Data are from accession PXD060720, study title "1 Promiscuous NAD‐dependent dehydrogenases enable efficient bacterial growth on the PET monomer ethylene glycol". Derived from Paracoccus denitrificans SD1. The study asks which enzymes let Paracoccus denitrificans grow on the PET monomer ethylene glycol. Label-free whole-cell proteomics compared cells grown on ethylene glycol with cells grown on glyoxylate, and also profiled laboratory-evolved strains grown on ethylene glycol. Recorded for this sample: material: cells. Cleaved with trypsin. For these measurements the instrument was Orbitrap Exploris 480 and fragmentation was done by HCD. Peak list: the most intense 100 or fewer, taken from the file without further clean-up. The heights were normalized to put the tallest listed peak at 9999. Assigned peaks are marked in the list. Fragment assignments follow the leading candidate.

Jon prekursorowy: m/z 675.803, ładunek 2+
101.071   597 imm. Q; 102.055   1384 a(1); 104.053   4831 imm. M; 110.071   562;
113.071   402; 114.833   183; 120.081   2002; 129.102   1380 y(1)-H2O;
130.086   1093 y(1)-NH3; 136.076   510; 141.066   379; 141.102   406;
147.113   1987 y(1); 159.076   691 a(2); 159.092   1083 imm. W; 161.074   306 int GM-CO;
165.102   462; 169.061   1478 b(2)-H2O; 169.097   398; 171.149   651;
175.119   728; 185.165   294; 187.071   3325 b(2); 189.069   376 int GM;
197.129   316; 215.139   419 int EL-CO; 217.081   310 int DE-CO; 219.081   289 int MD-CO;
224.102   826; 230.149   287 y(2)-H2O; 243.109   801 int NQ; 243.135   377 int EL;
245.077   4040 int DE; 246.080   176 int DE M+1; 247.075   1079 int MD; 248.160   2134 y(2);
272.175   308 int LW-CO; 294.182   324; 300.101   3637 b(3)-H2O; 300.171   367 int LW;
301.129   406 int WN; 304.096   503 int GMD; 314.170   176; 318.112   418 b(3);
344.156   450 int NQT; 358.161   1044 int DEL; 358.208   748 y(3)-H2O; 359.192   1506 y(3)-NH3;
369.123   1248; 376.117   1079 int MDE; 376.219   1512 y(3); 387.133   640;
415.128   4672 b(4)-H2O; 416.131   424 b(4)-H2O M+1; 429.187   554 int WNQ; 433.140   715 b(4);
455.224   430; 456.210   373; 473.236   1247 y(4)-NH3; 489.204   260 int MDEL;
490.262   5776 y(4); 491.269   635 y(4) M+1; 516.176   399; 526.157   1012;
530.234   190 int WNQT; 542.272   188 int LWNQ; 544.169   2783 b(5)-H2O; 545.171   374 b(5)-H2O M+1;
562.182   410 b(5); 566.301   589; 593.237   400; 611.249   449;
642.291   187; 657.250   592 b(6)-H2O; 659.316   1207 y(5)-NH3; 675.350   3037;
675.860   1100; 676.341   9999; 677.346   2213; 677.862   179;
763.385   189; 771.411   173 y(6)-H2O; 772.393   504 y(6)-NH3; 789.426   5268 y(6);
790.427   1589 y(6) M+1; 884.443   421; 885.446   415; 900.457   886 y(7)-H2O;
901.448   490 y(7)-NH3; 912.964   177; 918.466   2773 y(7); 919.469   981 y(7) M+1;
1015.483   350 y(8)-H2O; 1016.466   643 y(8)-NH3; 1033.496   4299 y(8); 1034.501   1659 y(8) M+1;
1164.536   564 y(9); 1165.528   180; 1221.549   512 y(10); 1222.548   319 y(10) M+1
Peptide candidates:
1. EGMDELWNQTK (99%)
Modifications: none | Elemental formula: C57H87N15O21S | Calculated mass: 1349.5922 Da | Explained intensity: 72% | Backbone bonds with an ion: 9 of 10 | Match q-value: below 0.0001 | Source protein: Aspartate-semialdehyde dehydrogenase (asd, A1B5R5) | Residues: 165-175 | Species: Paracoccus denitrificans